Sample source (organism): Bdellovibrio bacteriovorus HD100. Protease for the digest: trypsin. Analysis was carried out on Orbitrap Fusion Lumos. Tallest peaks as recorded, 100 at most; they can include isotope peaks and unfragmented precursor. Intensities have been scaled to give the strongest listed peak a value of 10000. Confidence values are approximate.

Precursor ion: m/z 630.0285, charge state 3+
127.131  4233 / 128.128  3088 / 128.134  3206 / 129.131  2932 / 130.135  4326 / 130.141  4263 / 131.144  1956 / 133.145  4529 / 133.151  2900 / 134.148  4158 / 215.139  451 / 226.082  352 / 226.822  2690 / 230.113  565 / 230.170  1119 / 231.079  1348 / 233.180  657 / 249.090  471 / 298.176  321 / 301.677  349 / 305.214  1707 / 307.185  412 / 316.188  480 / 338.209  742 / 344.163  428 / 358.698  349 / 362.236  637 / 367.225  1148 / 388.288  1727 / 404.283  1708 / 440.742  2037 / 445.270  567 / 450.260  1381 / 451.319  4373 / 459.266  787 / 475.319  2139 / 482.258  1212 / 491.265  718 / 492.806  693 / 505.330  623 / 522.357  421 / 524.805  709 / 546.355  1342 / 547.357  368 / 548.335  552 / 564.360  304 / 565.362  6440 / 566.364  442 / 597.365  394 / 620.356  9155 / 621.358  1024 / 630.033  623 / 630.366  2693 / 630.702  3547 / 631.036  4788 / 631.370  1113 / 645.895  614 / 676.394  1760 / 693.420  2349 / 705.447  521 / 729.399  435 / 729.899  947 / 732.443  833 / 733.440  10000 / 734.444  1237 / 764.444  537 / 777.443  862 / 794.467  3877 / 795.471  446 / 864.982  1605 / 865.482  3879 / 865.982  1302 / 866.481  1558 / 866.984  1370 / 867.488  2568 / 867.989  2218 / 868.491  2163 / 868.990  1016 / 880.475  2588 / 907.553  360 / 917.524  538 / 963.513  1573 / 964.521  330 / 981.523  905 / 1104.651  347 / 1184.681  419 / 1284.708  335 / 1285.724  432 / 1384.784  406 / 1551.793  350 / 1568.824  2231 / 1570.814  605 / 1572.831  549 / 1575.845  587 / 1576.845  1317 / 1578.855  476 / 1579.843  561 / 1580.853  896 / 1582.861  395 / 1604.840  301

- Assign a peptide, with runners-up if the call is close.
  (+304.21)-VTDLM(+15.99)TLTQNK(+304.21)
Confidence: very strong
Not ruled out: none in contention

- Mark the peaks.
  733.44 (b4), 620.36 (b3), 565.36 (y2), 133.15 (reporter ion), 451.32 (y1), 130.14 (reporter ion), 130.14 (reporter ion), 127.13 (reporter ion), 134.15 (reporter ion), 794.47 (y4), 128.13 (reporter ion), 128.13 (reporter ion), 129.13 (reporter ion), 133.15 (reporter ion), 880.48 (b5), 693.42 (y3), 131.14 (reporter ion), 676.39 (y3-17), 404.28 (b1), 305.21 (whole tag), 963.51 (b6-18), 231.08 (int M(+15.99)T-18), 734.44 (b4 isotope), 621.36 (b3 isotope), 981.52 (b6), 777.44 (y4-17), 505.33 (b2), 445.27 (y5-18^2), 230.11 (int TQ), 548.34 (y2-17), 917.52 (b6-64), 705.45 (a4), 316.19 (int TLT), 249.09 (int M(+15.99)T), 215.14 (int TL), 795.47 (y4 isotope), 566.36 (y2 isotope), 907.55 (y5), 964.52 (b6-18 isotope), 298.18 (int TLT-18)